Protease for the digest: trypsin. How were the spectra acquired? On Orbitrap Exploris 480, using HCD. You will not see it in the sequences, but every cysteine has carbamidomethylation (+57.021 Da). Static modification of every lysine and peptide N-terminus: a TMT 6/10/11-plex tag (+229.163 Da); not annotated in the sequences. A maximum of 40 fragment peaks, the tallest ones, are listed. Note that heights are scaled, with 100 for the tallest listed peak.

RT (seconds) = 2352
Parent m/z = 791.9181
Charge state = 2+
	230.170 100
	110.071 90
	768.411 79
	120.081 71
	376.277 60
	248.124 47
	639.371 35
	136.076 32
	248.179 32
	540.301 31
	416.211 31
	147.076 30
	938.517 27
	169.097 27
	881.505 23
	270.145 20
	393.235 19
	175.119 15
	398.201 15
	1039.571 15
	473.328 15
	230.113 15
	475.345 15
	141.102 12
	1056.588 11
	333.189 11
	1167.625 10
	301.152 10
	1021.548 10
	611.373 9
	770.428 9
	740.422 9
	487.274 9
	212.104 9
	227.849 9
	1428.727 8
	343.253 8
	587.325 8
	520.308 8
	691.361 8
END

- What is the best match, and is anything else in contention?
  YFVELGTQPATQ, 0.99

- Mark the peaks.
  whole tag = 230.170 | b4 = 768.411 | F immonium = 120.081 | y2 = 248.124 | b3 = 639.371 | Y immonium = 136.076 | b2 = 540.301 | y4 = 416.211 | y1 = 147.076 | b6 = 938.517 | internal PA = 169.097 | b5 = 881.505 | internal PAT = 270.145 | b1 = 393.235 | y4-H2O = 398.201 | b7 = 1039.571 | y2-H2O = 230.113 | internal PA-CO = 141.102 | b8 = 1167.625 | y3-H2O = 301.152 | b7-H2O = 1021.548 | a3 = 611.373 | a4 = 740.422